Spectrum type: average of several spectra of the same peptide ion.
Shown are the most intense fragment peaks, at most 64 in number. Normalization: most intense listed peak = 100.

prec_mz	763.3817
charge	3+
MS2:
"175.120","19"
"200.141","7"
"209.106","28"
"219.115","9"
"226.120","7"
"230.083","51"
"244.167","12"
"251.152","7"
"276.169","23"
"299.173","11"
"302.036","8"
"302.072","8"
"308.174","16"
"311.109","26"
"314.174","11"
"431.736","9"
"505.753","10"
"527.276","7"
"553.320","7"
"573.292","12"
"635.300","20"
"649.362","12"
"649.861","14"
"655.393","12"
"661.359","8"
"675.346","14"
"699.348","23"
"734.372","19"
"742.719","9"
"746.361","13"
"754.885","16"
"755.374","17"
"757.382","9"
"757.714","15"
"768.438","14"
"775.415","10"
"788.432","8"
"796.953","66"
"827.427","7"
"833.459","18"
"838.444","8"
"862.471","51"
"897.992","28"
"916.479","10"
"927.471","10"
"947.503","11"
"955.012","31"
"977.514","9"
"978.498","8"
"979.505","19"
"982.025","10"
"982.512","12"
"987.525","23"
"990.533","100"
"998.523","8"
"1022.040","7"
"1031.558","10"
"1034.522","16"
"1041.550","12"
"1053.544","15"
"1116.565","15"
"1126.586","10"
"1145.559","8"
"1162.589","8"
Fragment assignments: y1 +R (175.120), y2 +T (276.169), y5 +TEE (635.300), y6 +V (734.372), y7 +K (862.471), y7++ (431.736), y8 +D (977.514), y9 +G (1034.522), y10 +Q (1162.589), y13++ +FGF (757.382), b5 (661.359), b7 +GG (775.415), b9 +FG (979.505), b10 +F (1126.586), b15++ (827.427), y10-NH3 (1145.559), y10-NH3++ (573.292), p-NH3+++ (757.714)
Best match: LRDYLGGFGFQGDKVTEETR
Posterior probability: 99%
Modifications: none | Elemental formula: C101H154N28O33 | Calculated mass: 2287.1233 Da | Intensity explained: 26%

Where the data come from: Sample from Escherichia coli. The experiment used HCD for fragmentation.